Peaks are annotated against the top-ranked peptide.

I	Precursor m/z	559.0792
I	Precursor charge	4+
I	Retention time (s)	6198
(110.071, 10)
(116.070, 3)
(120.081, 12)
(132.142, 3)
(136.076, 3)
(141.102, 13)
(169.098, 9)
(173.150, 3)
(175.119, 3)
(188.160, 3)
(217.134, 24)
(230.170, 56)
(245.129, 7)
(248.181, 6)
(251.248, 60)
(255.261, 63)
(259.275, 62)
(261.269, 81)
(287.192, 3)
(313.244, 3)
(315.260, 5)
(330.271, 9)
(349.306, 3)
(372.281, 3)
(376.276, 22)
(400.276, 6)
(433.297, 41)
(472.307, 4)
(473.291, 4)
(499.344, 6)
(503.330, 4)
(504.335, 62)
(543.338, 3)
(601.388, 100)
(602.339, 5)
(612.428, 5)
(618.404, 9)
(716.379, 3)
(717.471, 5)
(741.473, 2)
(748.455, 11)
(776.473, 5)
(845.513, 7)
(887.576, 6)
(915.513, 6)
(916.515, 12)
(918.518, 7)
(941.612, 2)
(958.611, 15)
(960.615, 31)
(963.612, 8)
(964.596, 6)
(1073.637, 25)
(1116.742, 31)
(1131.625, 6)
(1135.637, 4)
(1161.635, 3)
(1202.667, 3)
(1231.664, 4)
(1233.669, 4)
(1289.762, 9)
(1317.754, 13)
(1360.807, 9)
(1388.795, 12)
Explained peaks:
376.276 y1
433.297 y2
504.335 y3
601.388 y4
748.455 y5
845.513 y6
472.307 b2
958.611 b4
1073.637 b5
1317.754 b7
1388.795 b8
330.271 a1
1289.762 a7
1360.807 a8
602.339 int EK[+229.1629]D
716.379 int NEK[+229.1629]D
120.081 immonium F
230.170 intact tag
Best hit: K[+229.1629]NEK[+229.1629]DPFAPFPAGK[+229.1629] (80%); or [+229.1629]-KNEK[+229.1629]DPFAPFPAGK[+229.1629] (15%)
Organism: Mytilus galloprovincialis
Observed mass: 2232.288 Da

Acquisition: Organism(s): Mytilus galloprovincialis. Sample details: run type: fraction series; material: gills; mixed conditions: control, solvent control (acetone) and TDCPP 10 µg/L at 7 and 28 days; extract: high pH reversed-phase peptide fraction; fraction: fraction 6. The digest was prepared with trypsin. Instrument: LTQ Orbitrap Elite.